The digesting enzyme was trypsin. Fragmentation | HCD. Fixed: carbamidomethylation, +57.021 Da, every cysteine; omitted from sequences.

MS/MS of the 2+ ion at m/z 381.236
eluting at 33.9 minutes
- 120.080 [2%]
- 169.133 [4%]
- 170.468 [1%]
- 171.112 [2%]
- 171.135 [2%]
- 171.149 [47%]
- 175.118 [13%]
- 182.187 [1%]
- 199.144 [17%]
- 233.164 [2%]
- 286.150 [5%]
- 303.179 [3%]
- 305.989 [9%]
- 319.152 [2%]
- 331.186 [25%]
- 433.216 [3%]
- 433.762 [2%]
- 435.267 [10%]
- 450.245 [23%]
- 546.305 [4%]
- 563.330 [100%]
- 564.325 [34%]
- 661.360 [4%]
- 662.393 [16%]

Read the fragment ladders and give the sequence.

Precursor neutral mass is 760.457 Da (m/z 381.236, charge state 2+).

The y ladder begins at 19.018 (water plus a proton) and is read from the C-terminus:
y1 175.118: +156.100 = R
y2 303.179: +128.061 = Q
y3 450.245: +147.066 = F
y4 563.330: +113.085 = L/I
y5 662.393: +99.063 = V
End of the y ladder to MH+: 99.07 = V

So the match is VVIFQR, and its mass works out to 760.460 Da. Telling L from I takes more than these masses.

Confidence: 99%
Peak assignments: 175.118 y1, 303.179 y2, 450.245 y3, 563.330 y4, 662.393 y5, 199.144 b2, 286.150 y2-NH3, 433.216 y3-NH3, 546.305 y4-NH3, 171.149 a2, 120.080 imm. F